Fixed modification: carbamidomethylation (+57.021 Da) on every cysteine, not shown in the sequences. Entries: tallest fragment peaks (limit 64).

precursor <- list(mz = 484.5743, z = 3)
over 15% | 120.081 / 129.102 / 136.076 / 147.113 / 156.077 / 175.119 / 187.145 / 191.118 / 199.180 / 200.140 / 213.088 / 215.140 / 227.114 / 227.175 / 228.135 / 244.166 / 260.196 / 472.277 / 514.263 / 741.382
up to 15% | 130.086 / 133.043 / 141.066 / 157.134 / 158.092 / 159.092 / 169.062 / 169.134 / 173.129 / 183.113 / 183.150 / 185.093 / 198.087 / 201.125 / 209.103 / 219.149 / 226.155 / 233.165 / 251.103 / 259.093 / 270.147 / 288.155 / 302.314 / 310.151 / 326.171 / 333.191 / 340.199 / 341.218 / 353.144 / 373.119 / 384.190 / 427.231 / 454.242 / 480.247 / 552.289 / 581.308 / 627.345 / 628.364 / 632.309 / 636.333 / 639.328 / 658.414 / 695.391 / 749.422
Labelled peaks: 147.113: y1; 260.196: y2; 472.277: y4; 632.309: y5; 215.140: b2; 129.102: y1-H2O; 130.086: y1-NH3; 326.171: b3-H2O; 187.145: a2; 133.043: imm. C(cam); 136.076: imm. Y
Peptide candidates:
1. TIEEYAICPDLK: 0.90
Modified residues: only the fixed ones
Elemental formula: C64H102N14O22S
Calculated mass: 1450.7014 Da
Error: -0.2 ppm
Intensity explained: 22%
Protein match: Phosphoglucomutase-1 (Pgm1, Q9D0F9)
Protein positions: 153-164
Observed mass: 1450.701 Da
Residues the ladder does not order: T1-I2, E3-I7, P9-D10

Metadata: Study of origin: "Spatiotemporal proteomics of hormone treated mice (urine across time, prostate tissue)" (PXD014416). Sample source (organism): Mus musculus. Sample conditions: material: prostate; treatment: untreated; time: 8 weeks. Proteins were subjected to digestion with trypsin. Instrument used: Q Exactive. Fragmentation used: HCD.